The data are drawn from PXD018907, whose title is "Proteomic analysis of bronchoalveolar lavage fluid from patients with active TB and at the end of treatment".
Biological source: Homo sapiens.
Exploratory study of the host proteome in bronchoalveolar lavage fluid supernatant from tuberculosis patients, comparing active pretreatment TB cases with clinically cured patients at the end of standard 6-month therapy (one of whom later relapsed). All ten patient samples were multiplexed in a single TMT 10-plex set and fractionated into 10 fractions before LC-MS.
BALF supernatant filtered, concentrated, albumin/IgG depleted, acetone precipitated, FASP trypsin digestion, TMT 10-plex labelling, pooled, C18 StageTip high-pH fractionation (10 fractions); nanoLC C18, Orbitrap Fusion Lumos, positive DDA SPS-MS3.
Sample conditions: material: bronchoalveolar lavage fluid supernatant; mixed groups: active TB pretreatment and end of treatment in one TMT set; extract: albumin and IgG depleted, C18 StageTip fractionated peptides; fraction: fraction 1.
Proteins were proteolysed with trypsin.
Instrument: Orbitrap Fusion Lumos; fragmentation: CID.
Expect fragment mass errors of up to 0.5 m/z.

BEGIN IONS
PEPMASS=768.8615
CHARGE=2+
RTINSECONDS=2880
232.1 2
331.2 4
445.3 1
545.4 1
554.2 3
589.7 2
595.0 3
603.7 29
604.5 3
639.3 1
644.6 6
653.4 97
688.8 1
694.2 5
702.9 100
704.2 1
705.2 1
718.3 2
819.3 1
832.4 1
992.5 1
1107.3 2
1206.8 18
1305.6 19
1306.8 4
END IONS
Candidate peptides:
  [TMT6plex]-QSSGENC[Carbamidomethyl]DVVVN, probable, 90%
Formula: C58[13C]4H102N17[15N]O25S; Precursor error: -0.3 ppm; Explained intensity: 18%; Cleavages seen: 7 of 11; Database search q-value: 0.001; Measured neutral mass: 1535.708 Da; Residues the ladder does not order: Q1-S2, S3-E5, V11-N12
Peak labels:
ion	m/z
y(2)	232.1
y(3)	331.2
b(2)	445.3
y(5)	545.4
b(5)	718.3
b(6)	832.4
b(7)	992.5
b(8)	1107.3
b(9)	1206.8
b(10)	1305.6
b(10) iso1	1306.8